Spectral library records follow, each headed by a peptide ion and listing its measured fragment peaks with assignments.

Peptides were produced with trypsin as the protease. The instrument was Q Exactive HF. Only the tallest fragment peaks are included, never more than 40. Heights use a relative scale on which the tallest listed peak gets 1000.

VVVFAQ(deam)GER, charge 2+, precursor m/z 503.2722
143.118 : 232 | 147.113 : 125 |
157.134 : 116 | 171.113 : 124 |
171.149 : 769 (a2) | 173.129 : 153 |
175.119 : 679 (y1) | 185.128 : 34 |
185.165 : 196 | 187.144 : 227 |
197.128 : 36 | 199.144 : 825 (b2) |
199.180 : 110 | 201.123 : 251 |
213.159 : 33 | 215.138 : 85 |
219.149 : 168 (int VF-28) | 229.118 : 33 |
233.164 : 72 | 247.145 : 34 (int VF) |
272.172 : 273 | 361.183 : 74 (y3) |
490.226 : 188 (y4) | 561.262 : 518 (y5) |
708.330 : 730 (y6) | 807.399 : 1000 (y7)
Estimated confidence: 0.99